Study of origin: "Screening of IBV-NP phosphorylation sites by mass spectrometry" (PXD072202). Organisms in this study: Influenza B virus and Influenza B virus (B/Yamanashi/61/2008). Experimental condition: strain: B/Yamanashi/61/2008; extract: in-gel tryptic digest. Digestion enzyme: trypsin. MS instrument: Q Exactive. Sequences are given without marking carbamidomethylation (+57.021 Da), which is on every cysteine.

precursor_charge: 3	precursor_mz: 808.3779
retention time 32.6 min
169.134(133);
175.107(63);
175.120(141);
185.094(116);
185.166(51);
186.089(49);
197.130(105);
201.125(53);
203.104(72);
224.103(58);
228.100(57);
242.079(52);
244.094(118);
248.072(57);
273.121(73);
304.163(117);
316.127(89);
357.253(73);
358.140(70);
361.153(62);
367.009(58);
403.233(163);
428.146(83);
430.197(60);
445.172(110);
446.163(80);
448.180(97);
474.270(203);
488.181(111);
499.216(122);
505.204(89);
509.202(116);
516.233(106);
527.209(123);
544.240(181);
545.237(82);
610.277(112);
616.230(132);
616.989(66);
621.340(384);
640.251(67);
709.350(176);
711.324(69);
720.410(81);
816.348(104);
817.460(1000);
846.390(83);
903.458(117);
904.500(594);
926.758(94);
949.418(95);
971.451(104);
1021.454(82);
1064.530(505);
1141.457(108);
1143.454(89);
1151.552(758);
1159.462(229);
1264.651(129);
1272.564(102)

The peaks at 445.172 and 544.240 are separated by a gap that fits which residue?
A residue mass of 99.068, that of valine (V), matches the observed gap of 99.068.

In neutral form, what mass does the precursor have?
2422.112 Da, obtained as 3 × (m/z − 1.00728).

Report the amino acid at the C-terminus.
Arginine, R.

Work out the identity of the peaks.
{"int PV-CO": 169.134, "y1": 175.120, "int SP": 185.094, "int GQ": 186.089, "int PV": 197.130, "int IS": 201.125, "int NE": 244.094, "int SC": 248.072, "int SGQ": 273.121, "y2": 304.163, "b4": 316.127, "int GGNE": 358.140, "y3": 403.233, "b5-NH3": 428.146, "b5": 445.172, "y4": 474.270, "b6-NH3": 527.209, "b6": 544.240, "y5": 621.340, "y6": 720.410, "y7": 817.460, "y8": 904.500, "y9": 1064.530, "b14-H2O": 1141.457, "y10": 1151.552, "b14": 1159.462, "y11": 1264.651, "b15": 1272.564}

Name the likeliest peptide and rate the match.
SGGNEVGGDGGSGQISCSPVFAVER
Estimated probability: 99%